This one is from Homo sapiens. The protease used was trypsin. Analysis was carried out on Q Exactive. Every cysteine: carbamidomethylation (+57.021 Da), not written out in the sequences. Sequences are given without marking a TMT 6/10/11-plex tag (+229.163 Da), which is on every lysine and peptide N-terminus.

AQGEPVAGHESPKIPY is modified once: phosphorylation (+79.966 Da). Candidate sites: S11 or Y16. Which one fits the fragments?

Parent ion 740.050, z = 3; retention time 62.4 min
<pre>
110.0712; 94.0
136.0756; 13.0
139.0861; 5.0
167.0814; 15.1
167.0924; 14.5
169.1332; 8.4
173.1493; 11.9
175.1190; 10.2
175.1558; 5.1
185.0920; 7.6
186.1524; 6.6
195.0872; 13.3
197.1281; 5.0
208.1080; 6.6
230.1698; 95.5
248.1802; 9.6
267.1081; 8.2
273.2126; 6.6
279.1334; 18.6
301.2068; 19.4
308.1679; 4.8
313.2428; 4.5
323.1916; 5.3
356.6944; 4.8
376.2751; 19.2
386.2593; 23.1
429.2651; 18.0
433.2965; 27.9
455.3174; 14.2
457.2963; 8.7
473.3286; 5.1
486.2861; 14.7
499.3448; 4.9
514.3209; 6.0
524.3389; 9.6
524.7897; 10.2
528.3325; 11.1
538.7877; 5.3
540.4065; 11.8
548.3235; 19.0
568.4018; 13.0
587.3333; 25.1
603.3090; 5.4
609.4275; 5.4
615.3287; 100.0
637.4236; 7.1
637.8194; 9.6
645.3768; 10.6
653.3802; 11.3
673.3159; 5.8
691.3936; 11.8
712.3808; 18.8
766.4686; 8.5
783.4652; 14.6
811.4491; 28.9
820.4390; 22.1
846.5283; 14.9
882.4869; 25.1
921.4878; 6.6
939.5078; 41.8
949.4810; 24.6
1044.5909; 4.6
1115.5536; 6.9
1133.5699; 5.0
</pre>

On the basis of y2 at 279.1334 and y5 at 846.5283, the site that fits is S11, not Y16. The peptide is AQGEPVAGHES(ph)PKIPY; the site is S11.

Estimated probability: 99%
Fragment ions: 110.0712 imm(H), 136.0756 imm(Y), 167.0924 int(GH-CO), 169.1332 int(PV-CO), 195.0872 int(GH), 197.1281 int(PV), 230.1698 whole tag, 267.1081 int(HE), 273.2126 a1, 279.1334 y2, 301.2068 b1, 429.2651 b2, 455.3174 int(PK), 486.2861 b3, 538.7877 b9²⁺, 568.4018 int(PKI), 587.3333 a4, 603.3090 b10²⁺, 615.3287 b4, 637.8194 b11-H3PO4²⁺, 712.3808 b5, 811.4491 b6, 846.5283 y5, 882.4869 b7, 939.5078 b8, 1044.5909 y7-H3PO4